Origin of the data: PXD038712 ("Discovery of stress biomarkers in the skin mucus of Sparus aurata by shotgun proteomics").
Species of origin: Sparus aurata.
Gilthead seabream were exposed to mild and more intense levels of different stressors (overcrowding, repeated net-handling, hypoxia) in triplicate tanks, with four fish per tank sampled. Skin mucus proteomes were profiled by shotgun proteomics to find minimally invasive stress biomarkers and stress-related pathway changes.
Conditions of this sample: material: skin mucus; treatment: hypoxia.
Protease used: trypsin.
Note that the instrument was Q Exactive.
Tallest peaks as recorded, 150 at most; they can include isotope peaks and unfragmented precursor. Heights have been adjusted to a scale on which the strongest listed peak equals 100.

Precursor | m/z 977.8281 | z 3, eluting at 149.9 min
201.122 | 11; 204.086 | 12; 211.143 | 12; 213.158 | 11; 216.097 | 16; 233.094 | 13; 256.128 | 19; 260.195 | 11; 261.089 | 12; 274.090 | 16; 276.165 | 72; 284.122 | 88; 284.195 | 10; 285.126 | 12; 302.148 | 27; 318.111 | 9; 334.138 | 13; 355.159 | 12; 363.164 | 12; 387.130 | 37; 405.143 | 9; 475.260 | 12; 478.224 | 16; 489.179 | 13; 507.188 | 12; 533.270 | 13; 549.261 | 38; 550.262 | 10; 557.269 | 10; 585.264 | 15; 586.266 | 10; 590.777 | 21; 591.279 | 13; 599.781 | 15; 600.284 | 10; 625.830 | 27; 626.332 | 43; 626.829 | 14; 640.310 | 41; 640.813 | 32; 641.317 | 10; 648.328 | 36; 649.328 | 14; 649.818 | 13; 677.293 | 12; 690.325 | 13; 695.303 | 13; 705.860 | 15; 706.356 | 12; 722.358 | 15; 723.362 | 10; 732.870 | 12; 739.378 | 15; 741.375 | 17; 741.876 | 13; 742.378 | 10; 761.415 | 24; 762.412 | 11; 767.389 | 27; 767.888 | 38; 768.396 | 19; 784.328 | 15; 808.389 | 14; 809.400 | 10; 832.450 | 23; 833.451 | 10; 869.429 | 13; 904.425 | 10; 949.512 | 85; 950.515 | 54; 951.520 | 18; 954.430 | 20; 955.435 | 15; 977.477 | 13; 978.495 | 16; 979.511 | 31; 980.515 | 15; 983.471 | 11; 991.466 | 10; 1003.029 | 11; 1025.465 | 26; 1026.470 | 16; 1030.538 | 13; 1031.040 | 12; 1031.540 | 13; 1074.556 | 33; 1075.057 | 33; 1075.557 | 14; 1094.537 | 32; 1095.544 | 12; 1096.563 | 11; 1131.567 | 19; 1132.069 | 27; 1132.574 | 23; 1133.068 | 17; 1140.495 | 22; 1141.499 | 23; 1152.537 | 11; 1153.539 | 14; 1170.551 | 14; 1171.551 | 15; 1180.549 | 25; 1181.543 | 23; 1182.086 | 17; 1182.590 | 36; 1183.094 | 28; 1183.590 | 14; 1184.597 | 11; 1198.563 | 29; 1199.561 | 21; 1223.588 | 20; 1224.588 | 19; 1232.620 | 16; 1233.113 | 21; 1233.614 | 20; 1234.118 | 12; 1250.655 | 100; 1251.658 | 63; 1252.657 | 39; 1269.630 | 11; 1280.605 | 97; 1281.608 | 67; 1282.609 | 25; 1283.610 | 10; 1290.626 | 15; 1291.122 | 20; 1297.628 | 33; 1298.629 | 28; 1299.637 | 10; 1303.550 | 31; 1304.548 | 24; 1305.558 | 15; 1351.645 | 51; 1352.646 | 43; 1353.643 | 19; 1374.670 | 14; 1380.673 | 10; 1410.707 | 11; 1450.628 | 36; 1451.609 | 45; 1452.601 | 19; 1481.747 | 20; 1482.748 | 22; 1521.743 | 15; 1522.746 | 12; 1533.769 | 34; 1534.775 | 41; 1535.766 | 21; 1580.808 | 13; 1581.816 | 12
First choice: RFSPYAFNGGTVLAVAGEDFAIVASDTR
Estimated probability: 99%
Modified residues: none
Theoretical neutral mass: 2930.4563 Da
Precursor error: +2.1 ppm
Intensity explained: 39%
Order taken from the database: R1-A6, G9-T11, S25-D26, T27-R28
Labelled peaks:
ion	m/z
y12	1280.605
y2	276.165
y12 isotope	1281.608
y13	1351.645
y13 isotope	1352.646
b12-H2O 2+	640.310
y5	549.261
y6	648.328
b12	1297.628
b12-H2O 2+ isotope	640.813
y10	1094.537
y9	979.511
b11	1198.563
b12 isotope	1298.629
y12 2nd isotope	1282.609
b11-H2O	1180.549
y7	761.415
b11-H2O isotope	1181.543
y8	832.450
b14 isotope	1482.748
b11-H2O 2+	590.777
b11 isotope	1199.561
y11	1223.588
b14	1481.747
y13 2nd isotope	1353.643
y11 isotope	1224.588
b14 2+	741.375
y4	478.224
internal GGT	216.097
y9 isotope	980.515
b11 2+	599.781
b6	722.358
y15	1521.743
b13 2+	705.860
y6 isotope	649.328
b14 2+ isotope	741.876
b11-H2O 2+ isotope	591.279
b7	869.429
b15	1580.808
internal DFA	334.138
y15 isotope	1522.746
b15 isotope	1581.816
y10 isotope	1095.544
b13 2+ isotope	706.356
b14-NH3 2+	732.870
y7 isotope	762.412
a12	1269.630
b8	983.471
b13	1410.707
y5 isotope	550.262
y8 isotope	833.451
b12 2nd isotope	1299.637
b11 2+ isotope	600.284
y12 3rd isotope	1283.610
b6 isotope	723.362
internal VLA	284.195
b12-H2O 2+ 2nd isotope	641.317
b14 2+ 2nd isotope	742.378